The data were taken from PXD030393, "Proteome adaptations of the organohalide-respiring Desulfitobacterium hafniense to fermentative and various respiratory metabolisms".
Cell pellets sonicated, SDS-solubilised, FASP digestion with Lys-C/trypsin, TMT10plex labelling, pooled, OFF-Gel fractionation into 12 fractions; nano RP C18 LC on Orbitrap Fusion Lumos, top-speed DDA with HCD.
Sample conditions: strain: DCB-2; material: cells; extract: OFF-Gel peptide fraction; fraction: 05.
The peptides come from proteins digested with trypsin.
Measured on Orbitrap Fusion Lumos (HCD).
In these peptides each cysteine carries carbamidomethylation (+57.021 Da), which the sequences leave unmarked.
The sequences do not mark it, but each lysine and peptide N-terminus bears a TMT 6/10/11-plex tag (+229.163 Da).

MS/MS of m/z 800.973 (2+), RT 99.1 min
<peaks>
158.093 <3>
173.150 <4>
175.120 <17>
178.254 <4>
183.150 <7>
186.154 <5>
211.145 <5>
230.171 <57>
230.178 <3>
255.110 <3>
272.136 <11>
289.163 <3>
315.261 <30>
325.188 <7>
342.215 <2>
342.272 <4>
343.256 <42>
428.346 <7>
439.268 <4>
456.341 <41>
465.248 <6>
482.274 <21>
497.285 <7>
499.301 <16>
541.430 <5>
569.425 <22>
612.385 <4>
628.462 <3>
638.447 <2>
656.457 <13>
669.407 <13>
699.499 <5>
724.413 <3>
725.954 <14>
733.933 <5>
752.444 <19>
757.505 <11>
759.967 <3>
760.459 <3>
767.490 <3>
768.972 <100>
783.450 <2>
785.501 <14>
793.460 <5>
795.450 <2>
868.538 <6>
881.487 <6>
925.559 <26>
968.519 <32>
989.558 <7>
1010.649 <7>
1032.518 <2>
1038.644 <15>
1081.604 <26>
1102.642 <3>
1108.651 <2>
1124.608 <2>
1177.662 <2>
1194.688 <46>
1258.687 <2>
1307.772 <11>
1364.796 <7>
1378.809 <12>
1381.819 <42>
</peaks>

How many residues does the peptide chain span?
It contains 12 residues.

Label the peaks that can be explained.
{"175.12": "y1", "289.16": "y2", "499.30": "y4", "612.39": "y5", "669.41": "y6", "1032.52": "y9", "1258.69": "y11", "343.26": "b1", "456.34": "b2", "569.43": "b3", "656.46": "b4", "785.50": "b5", "989.56": "b7", "1102.64": "b8", "158.09": "y1-17", "272.14": "y2-17", "482.27": "y4-17", "752.44": "y7-64", "881.49": "y8-64", "968.52": "y9-64", "1081.60": "y10-64", "1194.69": "y11-64", "638.45": "b4-18", "767.49": "b5-18", "868.54": "b6-64", "925.56": "b7-64", "1038.64": "b8-64", "315.26": "a1", "428.35": "a2", "541.43": "a3", "628.46": "a4", "757.51": "a5", "768.97": "precursor-64^2", "325.19": "PLN internal", "230.17": "whole tag"}

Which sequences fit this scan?
ILISEM[Oxidation]GLPLNR
Probability correct: 99%